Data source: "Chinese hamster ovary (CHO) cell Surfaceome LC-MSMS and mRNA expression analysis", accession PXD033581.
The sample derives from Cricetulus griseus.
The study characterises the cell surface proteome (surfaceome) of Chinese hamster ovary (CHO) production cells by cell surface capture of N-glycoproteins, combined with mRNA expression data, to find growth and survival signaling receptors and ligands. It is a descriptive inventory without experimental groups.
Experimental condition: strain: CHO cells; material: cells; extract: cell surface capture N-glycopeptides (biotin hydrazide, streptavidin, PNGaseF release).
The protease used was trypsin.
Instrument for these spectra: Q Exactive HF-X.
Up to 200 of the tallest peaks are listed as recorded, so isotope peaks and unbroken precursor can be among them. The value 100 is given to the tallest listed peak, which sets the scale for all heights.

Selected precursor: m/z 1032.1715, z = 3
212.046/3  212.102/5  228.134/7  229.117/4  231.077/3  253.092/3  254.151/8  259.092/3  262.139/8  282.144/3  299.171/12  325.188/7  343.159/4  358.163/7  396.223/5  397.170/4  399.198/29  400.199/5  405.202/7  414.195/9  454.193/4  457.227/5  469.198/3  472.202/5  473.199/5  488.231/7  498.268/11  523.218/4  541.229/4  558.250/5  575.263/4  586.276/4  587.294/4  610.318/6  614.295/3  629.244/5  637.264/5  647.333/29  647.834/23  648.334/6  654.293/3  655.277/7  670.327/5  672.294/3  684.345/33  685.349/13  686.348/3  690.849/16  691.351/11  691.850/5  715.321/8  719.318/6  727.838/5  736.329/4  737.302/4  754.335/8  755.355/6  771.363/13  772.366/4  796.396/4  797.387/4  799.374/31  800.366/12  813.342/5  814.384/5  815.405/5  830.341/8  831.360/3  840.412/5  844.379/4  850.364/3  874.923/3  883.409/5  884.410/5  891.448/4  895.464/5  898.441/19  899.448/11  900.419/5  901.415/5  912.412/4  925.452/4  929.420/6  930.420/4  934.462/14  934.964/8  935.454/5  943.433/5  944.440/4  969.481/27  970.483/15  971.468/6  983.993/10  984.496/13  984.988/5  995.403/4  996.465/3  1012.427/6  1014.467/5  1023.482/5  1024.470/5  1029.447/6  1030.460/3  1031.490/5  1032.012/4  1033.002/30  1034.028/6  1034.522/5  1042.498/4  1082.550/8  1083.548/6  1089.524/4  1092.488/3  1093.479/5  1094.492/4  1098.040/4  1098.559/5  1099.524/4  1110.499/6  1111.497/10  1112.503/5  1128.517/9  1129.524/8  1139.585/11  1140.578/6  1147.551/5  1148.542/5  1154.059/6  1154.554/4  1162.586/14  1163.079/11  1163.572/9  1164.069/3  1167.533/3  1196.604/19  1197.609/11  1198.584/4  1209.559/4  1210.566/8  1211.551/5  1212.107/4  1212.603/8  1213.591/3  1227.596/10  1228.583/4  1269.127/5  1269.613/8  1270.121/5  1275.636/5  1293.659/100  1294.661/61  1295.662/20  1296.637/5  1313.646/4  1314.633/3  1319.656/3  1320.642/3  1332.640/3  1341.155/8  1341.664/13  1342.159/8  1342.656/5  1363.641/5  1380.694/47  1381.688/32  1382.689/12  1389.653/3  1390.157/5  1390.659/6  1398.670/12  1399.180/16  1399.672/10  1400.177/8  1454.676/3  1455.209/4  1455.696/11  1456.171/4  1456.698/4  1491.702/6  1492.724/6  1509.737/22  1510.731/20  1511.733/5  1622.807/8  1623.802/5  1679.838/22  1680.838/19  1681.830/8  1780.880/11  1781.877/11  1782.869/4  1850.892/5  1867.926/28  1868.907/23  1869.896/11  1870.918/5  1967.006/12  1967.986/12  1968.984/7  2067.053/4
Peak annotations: 262.14 is y2 +DK; 399.20 is y3 +H; 498.27 is y4 +V; 684.35 is y5 +W; 799.37 is y6 +D; 898.44 is y7 +V; 969.48 is y8 +A; 1082.55 is y9 +L; 1139.59 is y10 +G; 1196.60 is y11 +G; 1293.66 is y12 +P; 647.33 is y12^2; 1380.69 is y13 +S; 690.85 is y13^2; 1509.74 is y14 +E; 1622.81 is y15 +L; 1679.84 is y16 +G; 840.41 is y16^2; 1780.88 is y17 +T; 1867.93 is y18 +S; 934.46 is y18^2; 1967.01 is y19 +V; 983.99 is y19^2; 1098.04 is y21^2 +EV; 1162.59 is y22^2 +E; 1212.11 is y23^2 +V; 1269.13 is y24^2 +N; 1341.16 is y26^2 +GS; 1398.67 is y27^2 +N[+0.9840]; 1455.21 is y28^2 +L; 970.48 is y28^3; 299.17 is b3 +ANL; 414.20 is b4 +N[+0.9840]; 558.25 is b6 +GS; 672.29 is b7 +N; 771.36 is b8 +V; 1029.45 is b10 +EE; 1128.52 is b11 +V; 1227.60 is b12 +V; 1314.63 is b13 +S; 1275.64 is y12-H2O; 1491.70 is y14-H2O; 1492.72 is y14-NH3; 1850.89 is y18-NH3; 925.45 is y18-H2O^2; 1089.52 is y21-NH3^2; 1154.06 is y22-NH3^2; 1332.64 is y26-NH3^2; 1389.65 is y27-H2O^2; 282.14 is b3-NH3; 397.17 is b4-NH3; 454.19 is b5-NH3; 541.23 is b6-NH3; 654.29 is b7-H2O; 655.28 is b7-NH3; 754.34 is b8-NH3; 1012.43 is b10-NH3; 1110.50 is b11-H2O; 1111.50 is b11-NH3; 1209.56 is b12-H2O; 1210.57 is b12-NH3; 1454.68 is b15-H2O; 212.10 is int. PGG; 228.13 is int. NL; 229.12 is int. LN[+0.9840]; 253.09 is int. HD; 259.09 is int. EE; 325.19 is int. PGGL; 343.16 is int. NLN[+0.9840]; 358.16 is int. VEE; 396.22 is int. PGGLA; 457.23 is int. VEEV; 472.20 is int. NVEE; 400.20 is y3 isotope; 647.83 is y12^2 isotope; 648.33 is y12^2 2nd isotope; 685.35 is y5 isotope; 686.35 is y5 2nd isotope; 691.35 is y13^2 isotope; 691.85 is y13^2 2nd isotope; 772.37 is b8 isotope; 899.45 is y7 isotope; 934.96 is y18^2 isotope; 984.50 is y19^2 isotope; 1083.55 is y9 isotope; 1112.50 is b11-NH3 isotope; 1129.52 is b11 isotope; 1154.55 is y22-NH3^2 isotope; 1163.08 is y22^2 isotope; 1163.57 is y22^2 2nd isotope; 1164.07 is y22^2 3rd isotope; 1197.61 is y11 isotope; 1212.60 is y23^2 isotope; 1294.66 is y12 isotope; 1295.66 is y12 2nd isotope; 1341.66 is y26^2 isotope; 1342.16 is y26^2 2nd isotope; 1342.66 is y26^2 3rd isotope; 1381.69 is y13 isotope; 1382.69 is y13 2nd isotope; 1390.16 is y27-H2O^2 isotope; 1390.66 is y27-H2O^2 2nd isotope; 1399.18 is y27^2 isotope; 1399.67 is y27^2 2nd isotope; 1400.18 is y27^2 3rd isotope; 1510.73 is y14 isotope; 1511.73 is y14 2nd isotope; 1623.80 is y15 isotope; 1680.84 is y16 isotope; 1681.83 is y16 2nd isotope; 1781.88 is y17 isotope; 1782.87 is y17 2nd isotope
Candidates, best first: {"ANLN[+0.9840]GSNVEEVVSTGLESPGGLAVDWVHDK": "98%"}
Modifications: deamidation on N4; Formula: C133H208N36O49; Error: +1.2 ppm; Share of listed intensity explained: 72%; Bonds covered: 26 of 29; Taxon: Cricetulus griseus; Measured neutral mass: 3093.493 Da; Stretches of unproven order: A1-N2, G5-S6, D29-K30